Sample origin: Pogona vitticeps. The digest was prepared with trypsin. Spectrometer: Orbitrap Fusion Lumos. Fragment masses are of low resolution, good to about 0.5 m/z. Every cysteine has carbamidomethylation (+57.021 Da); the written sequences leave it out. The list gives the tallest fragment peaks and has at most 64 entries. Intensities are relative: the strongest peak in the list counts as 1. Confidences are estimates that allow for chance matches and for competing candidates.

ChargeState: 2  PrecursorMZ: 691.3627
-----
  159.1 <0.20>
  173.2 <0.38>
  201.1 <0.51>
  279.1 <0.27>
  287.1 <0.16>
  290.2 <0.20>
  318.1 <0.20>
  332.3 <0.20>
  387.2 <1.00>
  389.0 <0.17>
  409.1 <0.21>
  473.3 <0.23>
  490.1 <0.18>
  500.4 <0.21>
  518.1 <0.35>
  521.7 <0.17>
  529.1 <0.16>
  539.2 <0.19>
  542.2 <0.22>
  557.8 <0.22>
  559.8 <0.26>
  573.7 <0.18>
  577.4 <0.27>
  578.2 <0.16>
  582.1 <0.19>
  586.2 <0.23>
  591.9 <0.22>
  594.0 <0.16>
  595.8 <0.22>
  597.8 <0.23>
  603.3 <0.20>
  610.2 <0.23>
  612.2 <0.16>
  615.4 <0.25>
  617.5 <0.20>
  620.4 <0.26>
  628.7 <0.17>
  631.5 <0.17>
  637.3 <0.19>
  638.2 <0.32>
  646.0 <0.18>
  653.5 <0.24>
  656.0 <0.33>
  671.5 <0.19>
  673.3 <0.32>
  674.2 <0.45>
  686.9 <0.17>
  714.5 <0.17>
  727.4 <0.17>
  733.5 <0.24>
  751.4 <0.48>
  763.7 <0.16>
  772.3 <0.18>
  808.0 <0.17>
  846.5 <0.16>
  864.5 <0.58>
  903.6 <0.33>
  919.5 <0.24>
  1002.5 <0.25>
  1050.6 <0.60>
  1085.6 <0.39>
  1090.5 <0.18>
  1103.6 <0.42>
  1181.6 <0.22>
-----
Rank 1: SLMWINKETFL
Estimated probability: 99%
Alternative assignments: none
Precursor error: -0.2 ppm; Share of listed intensity explained: 33%; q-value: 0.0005; From protein: CB1 cannabinoid receptor-interacting protein 1 (CNRIP1, A0A6J0VJ13)
Identified fragments:
y8 1050.6
y7 864.5
b2 201.1
y6 751.4
b9 1103.6
b9-H2O 1085.6
a2 173.2
b4 518.1
y2 279.1
b8 1002.5
y9 1181.6
a5 603.3
Imm-W 159.1
b3 332.3
y5 637.3
b6-H2O 727.4